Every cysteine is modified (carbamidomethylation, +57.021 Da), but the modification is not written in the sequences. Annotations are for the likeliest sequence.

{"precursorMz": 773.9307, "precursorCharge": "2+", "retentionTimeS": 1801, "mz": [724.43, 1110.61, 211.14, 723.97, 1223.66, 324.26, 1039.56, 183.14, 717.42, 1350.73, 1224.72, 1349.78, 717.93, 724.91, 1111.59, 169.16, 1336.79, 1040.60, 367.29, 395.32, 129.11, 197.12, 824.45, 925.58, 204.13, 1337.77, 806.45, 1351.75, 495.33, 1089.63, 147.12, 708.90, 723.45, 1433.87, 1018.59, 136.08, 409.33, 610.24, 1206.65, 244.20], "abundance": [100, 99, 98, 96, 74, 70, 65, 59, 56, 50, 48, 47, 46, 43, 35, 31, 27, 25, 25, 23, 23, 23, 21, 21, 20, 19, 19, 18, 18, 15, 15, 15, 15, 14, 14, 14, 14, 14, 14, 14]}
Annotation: 147.12 = y1, 204.13 = y2, 367.29 = y3, 495.33 = y4, 610.24 = y5, 824.45 = y7, 925.58 = y8, 1039.56 = y9, 1110.61 = y10, 1223.66 = y11, 1336.79 = y12, 1433.87 = y13, 717.42 = y13^2+, 211.14 = b2, 324.26 = b3, 129.11 = y1-H2O, 1206.65 = y11-NH3, 183.14 = a2, 409.33 = a4, 723.45 = y6 or b7, 806.45 = y7-H2O or b8-H2O, 136.08 = imm. Y, 1040.60 = y9 13C, 1111.59 = y10 13C, 1224.72 = y11 13C, 1337.77 = y12 13C
Proposed peptides:
1. IPIIANTTLDQYGK, 99%
Formula: C70H115N17O22
Monoisotopic mass: 1545.8403 Da
Precursor mass error: +4.3 ppm
Explained intensity: 63%
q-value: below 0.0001
Source protein: methionine synthase (Nmar_1268, A9A1I5)
Location: 190-203
Taxon: Nitrosopumilus maritimus
Stretches of unproven order: T8-L9

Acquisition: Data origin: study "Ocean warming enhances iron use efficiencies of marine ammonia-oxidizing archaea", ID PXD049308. Species sampled: Nitrosopumilus maritimus SCM1. Conditions of this sample: strain: SCM1; material: whole cells; medium: trace metal clean medium with 1 mM ammonia. Peptides were generated by digestion with trypsin. Measured on Orbitrap Fusion. Fragments were measured at unit resolution, so match them within 0.5 m/z.